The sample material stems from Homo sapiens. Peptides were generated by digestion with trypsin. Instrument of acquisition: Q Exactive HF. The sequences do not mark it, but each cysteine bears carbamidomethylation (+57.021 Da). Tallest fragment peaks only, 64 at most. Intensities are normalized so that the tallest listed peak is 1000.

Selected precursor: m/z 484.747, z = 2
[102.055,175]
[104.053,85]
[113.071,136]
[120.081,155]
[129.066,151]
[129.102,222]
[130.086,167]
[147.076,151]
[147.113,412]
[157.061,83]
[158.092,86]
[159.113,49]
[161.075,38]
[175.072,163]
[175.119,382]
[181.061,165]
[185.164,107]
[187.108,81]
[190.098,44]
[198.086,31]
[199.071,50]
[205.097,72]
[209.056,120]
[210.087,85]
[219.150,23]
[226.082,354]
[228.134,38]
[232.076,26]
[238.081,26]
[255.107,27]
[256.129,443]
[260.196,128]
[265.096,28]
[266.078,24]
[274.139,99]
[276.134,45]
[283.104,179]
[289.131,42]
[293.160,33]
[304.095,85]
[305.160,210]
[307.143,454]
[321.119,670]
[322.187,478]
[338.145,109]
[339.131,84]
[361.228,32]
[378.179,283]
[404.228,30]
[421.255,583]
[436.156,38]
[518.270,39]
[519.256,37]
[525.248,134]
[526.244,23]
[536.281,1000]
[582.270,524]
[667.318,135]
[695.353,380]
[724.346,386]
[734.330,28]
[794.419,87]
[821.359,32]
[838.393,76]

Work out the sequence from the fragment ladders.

The neutral mass is 967.479 Da for the 2+ precursor at m/z 484.747.

y series from the C-terminal end, starting value H2O + H+ (19.018):
y1 147.113: +128.095 = K
y2 307.143: +160.030 = C(+57.02)
y3 378.179: +71.036 = A
y4 525.248: +147.069 = F
y5 582.270: +57.022 = G
y6 695.353: +113.083 = L/I
y7 794.419: +99.066 = V
Beyond the last y ion, up to the whole peptide (MH+): 174.07 = possibly S + S

b ladder (N-terminus first), start = proton (1.007):
b2 175.072: +174.065 = possibly S + S
b3 274.139: +99.067 = V

From these steps alone: (174.065 Da)VLGFACK. L stands for leucine or isoleucine, which have the same mass.

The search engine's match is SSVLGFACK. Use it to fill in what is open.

SS accounts for the 174.065 gap (calc. 174.064).
Whole peptide: calculated 967.480 Da, measured 967.479.

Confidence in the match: 99%
Annotation: y5 582.270, y2 307.143, b3-H2O 256.129, y1 147.113, y6 695.353, y3 378.179, y1-H2O 129.102, y1-NH3 130.086, b2 175.072, F immonium 120.081, a2 147.076, y4 525.248, b3 274.139, y7 794.419, b2-H2O 157.061, GFA internal 276.134, y2-H2O 289.131
Likely also present: ENGMDVFR, 2+, precursor 484.22. Ions: y1 175.119, y2 322.187, y3 421.255, y4 536.281, y5 667.318, y6 724.346